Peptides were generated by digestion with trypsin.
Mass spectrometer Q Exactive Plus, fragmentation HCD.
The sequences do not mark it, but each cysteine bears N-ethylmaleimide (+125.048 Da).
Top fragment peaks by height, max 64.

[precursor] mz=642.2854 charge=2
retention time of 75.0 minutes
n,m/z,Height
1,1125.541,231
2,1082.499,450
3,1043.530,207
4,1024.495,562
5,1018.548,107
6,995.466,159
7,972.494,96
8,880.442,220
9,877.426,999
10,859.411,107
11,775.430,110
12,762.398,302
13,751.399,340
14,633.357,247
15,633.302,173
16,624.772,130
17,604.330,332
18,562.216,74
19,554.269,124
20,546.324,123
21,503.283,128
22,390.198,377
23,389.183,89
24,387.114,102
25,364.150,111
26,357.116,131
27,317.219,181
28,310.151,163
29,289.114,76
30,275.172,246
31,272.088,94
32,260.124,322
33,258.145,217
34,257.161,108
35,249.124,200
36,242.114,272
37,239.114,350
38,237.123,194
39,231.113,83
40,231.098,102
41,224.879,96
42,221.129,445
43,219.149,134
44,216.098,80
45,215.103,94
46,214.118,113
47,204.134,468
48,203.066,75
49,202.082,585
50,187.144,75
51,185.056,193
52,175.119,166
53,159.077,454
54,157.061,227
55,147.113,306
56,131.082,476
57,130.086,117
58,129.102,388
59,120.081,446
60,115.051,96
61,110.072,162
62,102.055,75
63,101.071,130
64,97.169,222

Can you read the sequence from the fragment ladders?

Given a precursor m/z of 642.2854 and a charge of 2+, the neutral mass equals 1282.556 Da.

The y series goes from the C-terminus, and its starting value is water plus a proton (19.018):
y1 147.113: +128.095 = K
y2 275.172: +128.059 = Q
y3 390.198: +115.026 = D
y4 503.283: +113.085 = L/I
y5 604.330: +101.047 = T
y6 751.399: +147.069 = F
y7 880.442: +129.043 = E
y8 995.466: +115.024 = D
y9 1082.499: +87.033 = S
Last y -> MH+ (whole peptide): 201.06 = a gap that fits N + S (order open)

b ladder, read from the N-terminal end, beginning with a proton (1.007):
b2 202.082: +201.075 = a gap that fits N + S (order open)
b3 289.114: +87.032 = S

Reading, N- to C-terminus: (201.075 Da)SDEFTLDQK (unresolved stretches are given as masses). I and L are not distinguished.

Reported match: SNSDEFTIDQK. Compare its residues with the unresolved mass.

The gap of 201.075 is SN, calculated 201.075.
Peptide mass: 1282.568 Da (calculated).

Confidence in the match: 0.90
Marked peaks: 147.113 is y1; 275.172 is y2; 390.198 is y3; 503.283 is y4; 604.330 is y5; 751.399 is y6; 880.442 is y7; 995.466 is y8; 1082.499 is y9; 202.082 is b2; 289.114 is b3; 129.102 is y1-H2O; 130.086 is y1-NH3; 257.161 is y2-H2O; 258.145 is y2-NH3; 185.056 is b2-NH3; 272.088 is b3-NH3; 387.114 is b4-NH3; 101.071 is Imm-Q; 102.055 is Imm-E; 120.081 is Imm-F